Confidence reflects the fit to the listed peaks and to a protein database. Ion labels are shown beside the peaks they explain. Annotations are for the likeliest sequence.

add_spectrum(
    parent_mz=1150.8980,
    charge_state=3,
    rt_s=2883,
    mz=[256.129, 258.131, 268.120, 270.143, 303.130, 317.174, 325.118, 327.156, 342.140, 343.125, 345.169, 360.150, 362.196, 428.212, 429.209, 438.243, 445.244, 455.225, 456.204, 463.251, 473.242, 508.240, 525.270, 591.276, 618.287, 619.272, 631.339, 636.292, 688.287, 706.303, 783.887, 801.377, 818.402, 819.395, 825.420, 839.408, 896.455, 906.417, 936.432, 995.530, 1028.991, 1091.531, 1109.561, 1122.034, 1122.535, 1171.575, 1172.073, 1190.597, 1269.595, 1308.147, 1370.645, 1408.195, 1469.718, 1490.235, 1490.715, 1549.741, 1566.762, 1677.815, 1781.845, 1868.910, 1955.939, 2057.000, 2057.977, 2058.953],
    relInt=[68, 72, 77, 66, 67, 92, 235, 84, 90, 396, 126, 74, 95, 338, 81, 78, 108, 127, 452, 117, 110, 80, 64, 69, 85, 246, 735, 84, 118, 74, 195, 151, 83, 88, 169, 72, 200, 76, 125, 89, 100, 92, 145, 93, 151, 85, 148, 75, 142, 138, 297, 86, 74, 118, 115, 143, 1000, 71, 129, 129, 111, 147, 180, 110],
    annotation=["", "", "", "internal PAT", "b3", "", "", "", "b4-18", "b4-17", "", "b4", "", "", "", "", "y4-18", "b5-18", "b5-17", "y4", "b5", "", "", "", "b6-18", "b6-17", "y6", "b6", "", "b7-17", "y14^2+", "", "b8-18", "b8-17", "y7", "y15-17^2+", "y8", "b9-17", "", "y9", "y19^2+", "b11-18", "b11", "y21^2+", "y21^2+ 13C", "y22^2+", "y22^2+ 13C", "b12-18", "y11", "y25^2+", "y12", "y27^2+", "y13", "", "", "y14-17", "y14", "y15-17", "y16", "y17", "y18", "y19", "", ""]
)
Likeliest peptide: QSSGLYSLSSVVSVTSSSQPVTC(+57.02)NVAH(+57.02)PATNTK (prob. 90%)
Modified residues: carbamidomethylation on C23 and carbamidomethylation on H27
Molecular formula: C144H236N42O54S
Share of listed intensity explained: 74%
Order not fixed by the main ion series: Q1-S3, S7-L8, S9-V11, S13-V14, S18-Q19, C23-N24, P28-A29, T30-K33

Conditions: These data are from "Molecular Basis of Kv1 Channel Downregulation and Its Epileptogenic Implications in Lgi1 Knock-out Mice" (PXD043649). The sample under study is from Mus musculus. Conditions of this sample: extract: anti-Kv1.2 immunoprecipitate (CHAPS-solubilised). The protease used was trypsin. Data were collected on Q Exactive.